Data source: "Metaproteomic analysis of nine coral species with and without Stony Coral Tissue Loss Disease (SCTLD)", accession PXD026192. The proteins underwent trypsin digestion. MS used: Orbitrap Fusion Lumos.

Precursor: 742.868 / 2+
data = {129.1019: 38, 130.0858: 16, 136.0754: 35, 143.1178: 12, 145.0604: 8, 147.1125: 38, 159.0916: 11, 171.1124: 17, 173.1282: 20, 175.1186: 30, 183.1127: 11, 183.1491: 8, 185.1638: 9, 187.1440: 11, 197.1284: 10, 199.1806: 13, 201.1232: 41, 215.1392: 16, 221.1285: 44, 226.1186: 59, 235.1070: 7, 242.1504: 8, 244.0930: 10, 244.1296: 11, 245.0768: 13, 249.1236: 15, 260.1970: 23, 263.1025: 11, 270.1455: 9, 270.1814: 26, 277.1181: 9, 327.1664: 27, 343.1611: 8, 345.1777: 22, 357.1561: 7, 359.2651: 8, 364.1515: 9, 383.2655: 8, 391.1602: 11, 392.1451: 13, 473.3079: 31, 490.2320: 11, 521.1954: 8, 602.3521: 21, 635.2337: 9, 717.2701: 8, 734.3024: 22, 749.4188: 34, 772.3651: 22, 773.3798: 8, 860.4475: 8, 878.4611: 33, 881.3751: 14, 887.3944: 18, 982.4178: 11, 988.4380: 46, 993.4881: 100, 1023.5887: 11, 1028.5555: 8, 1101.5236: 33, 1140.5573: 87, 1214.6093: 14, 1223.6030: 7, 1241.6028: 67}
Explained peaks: y8 (993.4881), y9 (1140.5573), y10 (1241.6028), b3-18 (226.1186), int. TF-28 (221.1285), int. VT (201.1232), y1 (147.1125), y1-18 (129.1019), y6 (749.4188), y7 (878.4611), y4 (473.3079), b4-18 (327.1664), y2 (260.1970), b4 (345.1777), y5 (602.3521), int. VT-28 (173.1282), y1-17 (130.0858), int. TF (249.1236), int. FDE (392.1451), int. DE (245.0768), int. FD (263.1025), b3 (244.1296), int. FEN (391.1602), int. VT-18 (183.1127), int. FENV (490.2320), int. EN (244.0930), int. EF (277.1181), int. TFD (364.1515), int. ENV (343.1611), y7-18 (860.4475), y3 (359.2651), b2 (145.0604), y10-18 (1223.6030), int. FD-28 (235.1070)
Putative peptide: GSVTFDEFENVIK
Probability correct: 99%
Competing matches: none found
Modifications: none; Calculated mass: 1483.7195 Da; Share of listed intensity explained: 66%; Bond coverage: 11 of 12; Residues the ladder does not order: G1-S2